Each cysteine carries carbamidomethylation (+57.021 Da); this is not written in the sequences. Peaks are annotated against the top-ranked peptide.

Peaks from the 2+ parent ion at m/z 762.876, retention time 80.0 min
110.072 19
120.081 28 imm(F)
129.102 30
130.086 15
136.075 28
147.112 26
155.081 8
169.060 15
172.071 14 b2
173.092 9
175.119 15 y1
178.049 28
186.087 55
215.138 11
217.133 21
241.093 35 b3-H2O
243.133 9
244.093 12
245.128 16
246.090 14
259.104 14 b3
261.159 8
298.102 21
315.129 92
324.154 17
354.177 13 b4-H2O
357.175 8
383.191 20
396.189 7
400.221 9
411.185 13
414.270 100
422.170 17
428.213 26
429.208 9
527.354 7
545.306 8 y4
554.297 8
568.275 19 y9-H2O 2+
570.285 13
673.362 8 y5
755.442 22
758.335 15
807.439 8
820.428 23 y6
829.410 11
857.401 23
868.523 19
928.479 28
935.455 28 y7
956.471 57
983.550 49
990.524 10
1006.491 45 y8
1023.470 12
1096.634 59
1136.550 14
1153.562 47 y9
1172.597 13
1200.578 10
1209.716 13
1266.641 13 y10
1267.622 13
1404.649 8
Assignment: NGSLFADFQELQR, near certain, 99%
PTMs: none; Chemical formula: C67H101N19O22; Calculated monoisotopic mass: 1523.7369 Da; Intensity explained: 22%; Bonds covered: 9 of 12; Precursor neutral mass: 1523.737 Da; Stretches of unproven order: N1-G2, E10-Q12

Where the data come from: This sample is of Nasonia vitripennis origin. Cleavage enzyme: trypsin. The peptides were measured on Q Exactive HF.